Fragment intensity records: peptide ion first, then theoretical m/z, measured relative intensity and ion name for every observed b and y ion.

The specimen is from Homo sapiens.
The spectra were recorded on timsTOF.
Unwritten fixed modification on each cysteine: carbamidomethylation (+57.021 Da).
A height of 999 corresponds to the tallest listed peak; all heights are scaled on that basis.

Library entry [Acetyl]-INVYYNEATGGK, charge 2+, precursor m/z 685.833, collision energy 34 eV
(261.156) 504 y(3) / (270.145) 400 b(2) / (362.203) 363 y(4) / (369.213) 565 b(3) / (433.241) 386 y(5) /
(532.277) 481 b(4) / (562.283) 311 y(6) / (676.326) 679 y(7) / (839.389) 999 y(8) / (938.425) 184 b(7) /
(1002.453) 330 y(9) / (1101.521) 730 y(10)

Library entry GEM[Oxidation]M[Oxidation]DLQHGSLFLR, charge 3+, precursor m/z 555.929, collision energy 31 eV
(334.107) 170 b(3) / (415.238) 372 y(7)(2+) / (435.271) 381 y(3) / (479.267) 147 y(8)(2+) / (481.142) 91 b(4) /
(535.809) 274 y(9)(2+) / (548.355) 91 y(4) / (593.322) 415 y(10)(2+) / (596.169) 192 b(5) / (616.258) 60 b(11)(2+) /
(635.388) 368 y(5) / (666.840) 315 y(11)(2+) / (692.409) 999 y(6) / (709.253) 207 b(6) / (740.358) 180 y(12)(2+) /
(804.879) 143 y(13)(2+) / (829.468) 218 y(7) / (837.312) 91 b(7) / (957.526) 161 y(8) / (1070.611) 176 y(9) /
(1185.637) 154 y(10)

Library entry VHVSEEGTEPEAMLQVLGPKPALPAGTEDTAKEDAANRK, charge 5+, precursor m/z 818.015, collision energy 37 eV
(237.135) 160 b(2) / (336.203) 83 b(3) / (369.674) 319 b(7)(2+) / (417.257) 172 y(3) / (420.198) 212 b(8)(2+) /
(423.235) 247 b(4) / (484.720) 150 b(9)(2+) / (488.294) 148 y(4) / (533.246) 261 b(10)(2+) / (552.278) 113 b(5) /
(552.294) 374 y(10)(2+) / (559.331) 178 y(5) / (597.767) 237 b(11)(2+) / (609.807) 121 y(11)(2+) / (633.286) 206 b(12)(2+) /
(674.329) 235 y(12)(2+) / (674.358) 77 y(6) / (681.320) 99 b(6) / (698.806) 160 b(13)(2+) / (724.852) 206 y(13)(2+) /
(738.342) 285 b(7) / (753.363) 182 y(14)(2+) / (788.882) 166 y(15)(2+) / (803.401) 160 y(7) / (819.377) 233 b(15)(2+) /
(837.408) 194 y(16)(2+) / (839.389) 540 b(8) / (868.912) 190 b(16)(2+) / (925.454) 210 b(17)(2+) / (931.496) 113 y(8) /
(953.964) 117 b(18)(2+) / (968.432) 999 b(9) / (977.995) 133 y(19)(2+) / (1002.491) 247 b(19)(2+) / (1002.533) 239 y(9) /
(1065.485) 220 b(10) / (1090.569) 208 y(21)(2+) / (1103.580) 101 y(10) / (1119.080) 148 y(22)(2+) / (1175.622) 154 y(23)(2+) /
(1194.527) 81 b(11) / (1207.125) 101 b(23)(2+) / (1218.607) 135 y(11) / (1225.156) 127 y(24)(2+) / (1265.564) 73 b(12) /
(1289.185) 154 y(25)(2+) / (1345.727) 196 y(26)(2+) / (1674.859) 85 y(32)(2+)

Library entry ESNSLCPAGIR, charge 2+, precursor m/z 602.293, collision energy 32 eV
(288.203) 511 y(2) / (345.224) 362 y(3) / (416.262) 271 y(4) / (418.157) 181 b(4) / (513.314) 944 y(5) /
(673.345) 999 y(6) / (786.429) 319 y(7) / (873.461) 338 y(8) / (987.504) 197 y(9) / (1029.467) 413 b(10) /
(1074.536) 228 y(10)

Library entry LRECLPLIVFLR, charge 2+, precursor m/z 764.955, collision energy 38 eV
(288.203) 706 y(2) / (399.235) 901 b(3) / (435.271) 999 y(3) / (534.340) 673 y(4) / (559.266) 543 b(4) /
(647.424) 673 y(5) / (672.350) 945 b(5) / (769.403) 858 b(6) / (857.561) 500 y(7) / (882.487) 293 b(7) /
(995.571) 793 b(8) / (1094.639) 912 b(9) / (1130.675) 489 y(9) / (1241.708) 608 b(10) / (1259.718) 423 y(10) /
(1354.792) 358 b(11)

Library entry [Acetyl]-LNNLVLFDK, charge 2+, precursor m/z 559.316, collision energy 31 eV
(262.140) 601 y(2) / (270.145) 643 b(2) / (384.188) 696 b(3) / (409.208) 999 y(3) / (497.272) 502 b(4) /
(522.292) 633 y(4) / (596.340) 471 b(5) / (621.361) 826 y(5) / (734.445) 701 y(6) / (848.488) 455 y(7) /
(962.531) 345 y(8)

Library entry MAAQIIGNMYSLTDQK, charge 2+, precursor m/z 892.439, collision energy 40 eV
(274.122) 214 b(3) / (275.171) 242 y(2) / (390.198) 596 y(3) / (402.181) 999 b(4) / (491.246) 270 y(4) /
(515.265) 925 b(5) / (604.330) 333 y(5) / (628.349) 449 b(6) / (685.370) 109 b(7) / (691.362) 203 y(6) /
(799.413) 561 b(8) / (854.425) 249 y(7) / (930.454) 179 b(9) / (985.466) 361 y(8) / (1093.517) 270 b(10) /
(1099.509) 266 y(9) / (1156.530) 389 y(10) / (1180.549) 343 b(11) / (1269.614) 379 y(11) / (1382.698) 284 y(12) /
(1510.757) 182 y(13)

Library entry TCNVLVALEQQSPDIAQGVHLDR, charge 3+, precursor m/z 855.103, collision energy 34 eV
(262.086) 255 b(2) / (376.129) 527 b(3) / (475.197) 744 b(4) / (540.289) 310 y(4) / (562.296) 485 y(10)(2+) /
(588.281) 480 b(5) / (610.823) 446 y(11)(2+) / (654.339) 553 y(12)(2+) / (687.349) 672 b(6) / (696.379) 285 y(6) /
(718.368) 391 y(13)(2+) / (758.387) 225 b(7) / (782.397) 170 y(14)(2+) / (824.437) 166 y(7) / (846.919) 829 y(15)(2+) /
(871.471) 366 b(8) / (895.474) 200 y(8) / (903.461) 757 y(16)(2+) / (938.979) 846 y(17)(2+) / (988.513) 323 y(18)(2+) /
(1000.513) 544 b(9) / (1045.055) 999 y(19)(2+) / (1094.590) 366 y(20)(2+) / (1123.585) 463 y(10) / (1128.572) 285 b(10) /
(1151.611) 310 y(21)(2+) / (1220.638) 238 y(11) / (1231.626) 523 y(22)(2+) / (1307.670) 374 y(12) / (1343.662) 174 b(12) /
(1555.742) 179 b(14)

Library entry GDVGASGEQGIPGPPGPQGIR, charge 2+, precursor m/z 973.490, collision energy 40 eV
(345.224) 316 y(3) / (400.183) 470 b(5) / (544.236) 400 b(7) / (570.336) 741 y(5) / (673.279) 419 b(8) /
(724.410) 380 y(7) / (801.337) 580 b(9) / (821.463) 387 y(8) / (858.359) 297 b(10) / (878.484) 329 y(9) /
(971.443) 838 b(11) / (975.537) 999 y(10) / (1088.621) 516 y(11) / (1125.517) 322 b(13) / (1145.643) 290 y(12) /
(1273.701) 316 y(13) / (1319.623) 251 b(15) / (1459.765) 309 y(15)

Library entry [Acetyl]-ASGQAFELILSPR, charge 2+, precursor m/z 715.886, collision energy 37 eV
(272.172) 125 y(2) / (359.204) 355 y(3) / (386.167) 999 b(4) / (457.204) 271 b(5) / (472.288) 755 y(4) /
(585.372) 507 y(5) / (604.273) 260 b(6) / (698.456) 116 y(6) / (733.315) 250 b(7) / (827.499) 468 y(7) /
(846.399) 394 b(8) / (959.483) 143 b(9) / (974.567) 599 y(8) / (1045.604) 543 y(9) / (1072.567) 430 b(10) /
(1173.663) 83 y(10) / (1230.684) 149 y(11) / (1317.716) 110 y(12)

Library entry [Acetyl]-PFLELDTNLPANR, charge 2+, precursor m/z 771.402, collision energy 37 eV
(287.139) 262 b(2) / (289.162) 81 y(2) / (360.199) 102 y(3) / (400.223) 455 b(3) / (457.252) 105 y(4) /
(529.266) 999 b(4) / (570.336) 181 y(5) / (642.350) 302 b(5) / (684.379) 242 y(6) / (757.377) 211 b(6) /
(785.426) 155 y(7) / (858.424) 53 b(7) / (900.453) 354 y(8) / (972.467) 101 b(8) / (1013.537) 410 y(9) /
(1085.551) 117 b(9) / (1142.580) 127 y(10) / (1182.604) 51 b(10) / (1253.641) 68 b(11) / (1255.664) 77 y(11) /
(1402.733) 79 y(12)

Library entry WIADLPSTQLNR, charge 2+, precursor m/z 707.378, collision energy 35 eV
(300.171) 313 b(2) / (371.208) 159 b(3) / (402.246) 37 y(3) / (486.235) 160 b(4) / (530.305) 45 y(4) /
(599.319) 210 b(5) / (631.352) 88 y(5) / (718.384) 55 y(6) / (815.437) 999 y(7) / (884.451) 33 b(8) /
(928.521) 78 y(8) / (1012.510) 74 b(9) / (1043.548) 123 y(9) / (1114.585) 259 y(10) / (1125.594) 95 b(10) /
(1227.669) 94 y(11)

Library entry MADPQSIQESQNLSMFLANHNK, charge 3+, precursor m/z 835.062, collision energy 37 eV
(203.085) 352 b(2) / (261.156) 310 y(2) / (318.112) 246 b(3) / (398.215) 298 y(3) / (415.165) 239 b(4) /
(422.227) 446 y(7)(2+) / (487.747) 365 y(8)(2+) / (512.258) 136 y(4) / (531.263) 320 y(9)(2+) / (543.223) 365 b(5) /
(583.295) 391 y(5) / (630.255) 601 b(6) / (644.827) 281 y(11)(2+) / (696.379) 433 y(6) / (708.856) 307 y(12)(2+) /
(743.339) 226 b(7) / (752.372) 317 y(13)(2+) / (816.894) 540 y(14)(2+) / (843.447) 210 y(7) / (871.398) 271 b(8) /
(880.923) 514 y(15)(2+) / (937.465) 346 y(16)(2+) / (974.488) 246 y(8) / (980.981) 433 y(17)(2+) / (1000.440) 136 b(9) /
(1045.010) 394 y(18)(2+) / (1061.520) 349 y(9) / (1093.537) 999 y(19)(2+) / (1151.050) 595 y(20)(2+) / (1174.604) 126 y(10) /
(1186.569) 333 y(21)(2+) / (1215.531) 142 b(11) / (1288.647) 175 y(11) / (1329.574) 113 b(12) / (1416.705) 113 y(12)

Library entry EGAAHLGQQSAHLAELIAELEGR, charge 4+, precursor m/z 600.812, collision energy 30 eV
(232.140) 197 y(2) / (361.183) 248 y(3) / (466.204) 159 b(5) / (474.267) 240 y(4) / (579.289) 146 b(6) /
(594.281) 294 b(12)(2+) / (603.310) 969 y(5) / (636.310) 327 b(7) / (650.823) 151 b(13)(2+) / (674.347) 999 y(6) /
(686.342) 259 b(14)(2+) / (711.391) 165 y(13)(2+) / (750.863) 408 b(15)(2+) / (764.369) 165 b(8) / (787.431) 203 y(7) /
(807.405) 300 b(16)(2+) / (863.947) 135 b(17)(2+) / (899.466) 159 b(18)(2+) / (900.515) 262 y(8) / (963.987) 178 b(19)(2+) /
(979.459) 140 b(10) / (1029.557) 165 y(9) / (1187.555) 138 b(12)